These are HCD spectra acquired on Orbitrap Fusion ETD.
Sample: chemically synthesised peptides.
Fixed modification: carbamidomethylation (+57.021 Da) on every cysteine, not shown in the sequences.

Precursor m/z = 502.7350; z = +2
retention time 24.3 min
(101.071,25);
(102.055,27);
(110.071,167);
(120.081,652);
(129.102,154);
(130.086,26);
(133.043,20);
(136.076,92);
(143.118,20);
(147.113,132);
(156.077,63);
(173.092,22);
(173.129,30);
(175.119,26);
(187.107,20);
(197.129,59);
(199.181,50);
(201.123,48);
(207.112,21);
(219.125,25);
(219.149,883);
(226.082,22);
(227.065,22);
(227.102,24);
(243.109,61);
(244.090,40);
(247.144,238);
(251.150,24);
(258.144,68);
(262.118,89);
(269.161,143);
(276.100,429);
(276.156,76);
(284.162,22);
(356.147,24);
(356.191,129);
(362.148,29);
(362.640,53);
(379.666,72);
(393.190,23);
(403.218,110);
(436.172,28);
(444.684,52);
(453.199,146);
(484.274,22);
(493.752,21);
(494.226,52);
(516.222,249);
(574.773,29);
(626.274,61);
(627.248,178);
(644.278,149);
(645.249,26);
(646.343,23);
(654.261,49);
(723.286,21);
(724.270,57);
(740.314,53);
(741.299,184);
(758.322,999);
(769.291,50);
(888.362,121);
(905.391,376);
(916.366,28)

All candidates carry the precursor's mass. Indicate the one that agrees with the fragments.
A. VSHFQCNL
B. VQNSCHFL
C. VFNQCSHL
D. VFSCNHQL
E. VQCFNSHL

Option: C; peptide: VFNQCSHL. Series b and y, matched ions: 3 for A, 2 for B, 9 for C, 6 for D and 4 for E.

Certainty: 99%
Assigned peaks: 101.07 immonium Q, 110.07 immonium H, 120.08 immonium F, 133.04 immonium C(cam), 219.15 a2, 243.11 internal-NQ, 247.14 b2, 251.15 y2-H2O, 262.12 internal-FN, 269.16 y2, 356.19 y3, 379.67 y6++, 444.68 y7-NH3++, 453.20 y7++, 516.22 y4, 626.27 y5-H2O, 627.25 y5-NH3, 644.28 y5, 740.31 y6-H2O, 741.30 y6-NH3, 758.32 y6, 888.36 y7-NH3, 905.39 y7